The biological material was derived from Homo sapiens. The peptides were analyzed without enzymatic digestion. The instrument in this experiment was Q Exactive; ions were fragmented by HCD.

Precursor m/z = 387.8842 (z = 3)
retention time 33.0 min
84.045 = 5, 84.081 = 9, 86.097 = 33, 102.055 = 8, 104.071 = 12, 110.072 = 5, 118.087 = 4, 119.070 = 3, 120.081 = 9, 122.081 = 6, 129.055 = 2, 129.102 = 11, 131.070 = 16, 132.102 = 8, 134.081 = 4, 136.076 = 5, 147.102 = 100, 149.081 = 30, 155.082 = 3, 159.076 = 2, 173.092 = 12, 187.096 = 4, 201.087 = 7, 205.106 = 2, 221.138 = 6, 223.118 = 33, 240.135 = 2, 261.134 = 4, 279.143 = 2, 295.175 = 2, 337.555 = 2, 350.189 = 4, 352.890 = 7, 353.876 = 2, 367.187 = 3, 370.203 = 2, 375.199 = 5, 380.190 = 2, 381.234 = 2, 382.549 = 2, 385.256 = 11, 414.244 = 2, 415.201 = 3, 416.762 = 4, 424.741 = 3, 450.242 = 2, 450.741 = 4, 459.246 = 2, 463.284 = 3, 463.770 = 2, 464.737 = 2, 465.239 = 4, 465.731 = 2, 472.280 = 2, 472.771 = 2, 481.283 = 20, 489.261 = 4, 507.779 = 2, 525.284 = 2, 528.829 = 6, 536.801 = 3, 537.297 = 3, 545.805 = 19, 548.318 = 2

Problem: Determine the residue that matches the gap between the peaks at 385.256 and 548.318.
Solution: Peak-to-peak difference 163.062; matches tyrosine (Y), residue mass 163.063.

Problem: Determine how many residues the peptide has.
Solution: 9 amino acid residues.

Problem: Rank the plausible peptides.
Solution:
* AEERKYPRL (0.99)

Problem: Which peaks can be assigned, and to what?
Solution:
m/z 84.045: imm E-H2O
m/z 84.081: imm K-NH3
m/z 86.097: imm L/I
m/z 102.055: imm E
m/z 132.102: y1
m/z 136.076: imm Y
m/z 173.092: a2
m/z 201.087: b2
m/z 380.190: b6-H2O 2+
m/z 385.256: y3
m/z 414.244: int ERK
m/z 416.762: y6 2+
m/z 472.280: y7-H2O 2+
m/z 472.771: y7-NH3 2+
m/z 481.283: y7 2+
m/z 536.801: y8-H2O 2+
m/z 545.805: y8 2+
m/z 548.318: y4

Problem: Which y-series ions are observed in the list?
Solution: y1, y3, y4, y6, y7 and y8.

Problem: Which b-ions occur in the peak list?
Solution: b2.

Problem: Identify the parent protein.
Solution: Ciliogenesis and planar polarity effector 1 (CPLANE1, Q9H799), residues 2391 to 2399.